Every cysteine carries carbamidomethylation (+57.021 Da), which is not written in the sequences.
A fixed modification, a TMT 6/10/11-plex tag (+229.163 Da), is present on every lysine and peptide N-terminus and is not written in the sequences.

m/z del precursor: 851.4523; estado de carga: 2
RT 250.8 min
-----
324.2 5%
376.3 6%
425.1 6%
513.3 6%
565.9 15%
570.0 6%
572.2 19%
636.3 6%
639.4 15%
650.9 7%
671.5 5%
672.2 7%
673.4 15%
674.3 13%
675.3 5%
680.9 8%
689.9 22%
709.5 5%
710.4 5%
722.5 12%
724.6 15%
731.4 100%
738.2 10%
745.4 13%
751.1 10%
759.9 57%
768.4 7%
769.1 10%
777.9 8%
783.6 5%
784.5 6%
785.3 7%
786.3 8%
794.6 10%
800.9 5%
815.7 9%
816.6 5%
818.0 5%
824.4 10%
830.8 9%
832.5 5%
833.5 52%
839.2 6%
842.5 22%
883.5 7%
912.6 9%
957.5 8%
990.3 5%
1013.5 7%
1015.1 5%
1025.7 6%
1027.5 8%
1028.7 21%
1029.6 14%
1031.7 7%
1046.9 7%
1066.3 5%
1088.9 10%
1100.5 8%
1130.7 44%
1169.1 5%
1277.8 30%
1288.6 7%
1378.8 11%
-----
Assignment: AIFLADGNVFTTGF
Estimated confidence: 99%
Formula: C78[13C]4H121N16[15N]O22 | Precursor mass error: -4.5 ppm | Explained intensity: 28% | Backbone bonds with an ion: 8 of 13 | From protein: Coronin (Coro1c, A6J220) | Measured neutral mass: 1700.890 Da | Residues whose order the peaks leave open: A1-I2, F3-L4, D6-G7, T12-F14
Peaks accounted for: 1130.7 (b9), 1277.8 (b10), 1028.7 (y10), 572.2 (y5), 1029.6 (y10 isotope), 745.4 (b5), 1378.8 (b11), 824.4 (y8-H2O), 957.5 (y9), 768.4 (y7-NH3), 1288.6 (y12), 1031.7 (b8), 1013.5 (b8-H2O), 785.3 (y7), 425.1 (y4), 324.2 (y3), 671.5 (y6), 832.5 (a6)

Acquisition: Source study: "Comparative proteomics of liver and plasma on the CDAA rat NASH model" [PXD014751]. The sample under study is from Rattus norvegicus. The protease here was trypsin. Instrument: Orbitrap Fusion Lumos; fragmentation: CID. Fragment m/z values are accurate only to about 0.5.